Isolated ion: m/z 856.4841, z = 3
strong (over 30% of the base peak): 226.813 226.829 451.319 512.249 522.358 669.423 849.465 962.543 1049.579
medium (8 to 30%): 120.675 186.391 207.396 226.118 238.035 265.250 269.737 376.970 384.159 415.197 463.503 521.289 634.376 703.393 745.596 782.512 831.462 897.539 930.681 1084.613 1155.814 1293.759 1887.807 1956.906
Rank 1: [+304.2071]-SELSQLSPQPLWDIFAK[+304.2071], very high
Formula: C107[13C]14H189N23[15N]4O33
Bond coverage: 11 of 16
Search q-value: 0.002
Labelled peaks: 226.12 [internal PQ], 415.20 [internal LWD], 451.32 [y1], 512.25 [internal PLWD], 521.29 [b2], 522.36 [y2], 634.38 [b3], 669.42 [y3], 703.39 [b4-18], 782.51 [y4], 831.46 [b5-18], 849.47 [b5], 897.54 [y5], 962.54 [b6], 1049.58 [b7], 1293.76 [y8]

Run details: The enzyme used for digestion was trypsin. These spectra were measured on Orbitrap Fusion Lumos.